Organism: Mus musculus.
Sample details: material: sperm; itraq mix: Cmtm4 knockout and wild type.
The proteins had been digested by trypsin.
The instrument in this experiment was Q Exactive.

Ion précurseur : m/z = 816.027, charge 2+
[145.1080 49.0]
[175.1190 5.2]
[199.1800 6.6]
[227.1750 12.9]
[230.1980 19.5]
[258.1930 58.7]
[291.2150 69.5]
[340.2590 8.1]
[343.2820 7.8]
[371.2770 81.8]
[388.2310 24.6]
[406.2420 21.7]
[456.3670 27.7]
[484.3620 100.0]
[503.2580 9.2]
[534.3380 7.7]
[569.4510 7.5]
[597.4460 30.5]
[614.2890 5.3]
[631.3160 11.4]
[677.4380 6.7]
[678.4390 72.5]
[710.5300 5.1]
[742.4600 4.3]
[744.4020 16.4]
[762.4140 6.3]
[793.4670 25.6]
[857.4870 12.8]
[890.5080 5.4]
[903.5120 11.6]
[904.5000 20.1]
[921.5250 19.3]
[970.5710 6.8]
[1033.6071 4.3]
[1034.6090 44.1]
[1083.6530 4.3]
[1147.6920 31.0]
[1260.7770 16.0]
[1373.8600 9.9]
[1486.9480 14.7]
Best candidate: (itraq4)-LLLLLQDK(itraq4)DK(itraq4)
Reliability: near certain
Could also be: none
Modified residues: an iTRAQ 4-plex tag on the N-terminus, an iTRAQ 4-plex tag on K8 and an iTRAQ 4-plex tag on K10 | Calculated mass: 1630.0395 Da | Intensity explained: 89% | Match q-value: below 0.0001 | Precursor neutral mass: 1630.039 Da | Stretches of unproven order: none
Explained peaks: {"y(1)": 291.2150, "y(2)": 406.2420, "y(3)": 678.4390, "y(4)": 793.4670, "y(5)": 921.5250, "y(6)": 1034.6090, "y(7)": 1147.6920, "y(8)": 1260.7770, "y(9)": 1373.8600, "b(1)": 258.1930, "b(2)": 371.2770, "b(3)": 484.3620, "b(4)": 597.4460, "b(5)": 710.5300, "y(2)-H2O": 388.2310, "y(5)-H2O": 903.5120, "y(5)-NH3": 904.5000, "a(1)": 230.1980, "a(2)": 343.2820, "a(3)": 456.3670, "a(4)": 569.4510, "int(LL-CO)": 199.1800, "int(LL)": 227.1750, "int(LLL)": 340.2590, "int(DK(itraq4)D)": 503.2580, "int(QDK(itraq4)D)": 631.3160, "intact tag": 145.1080}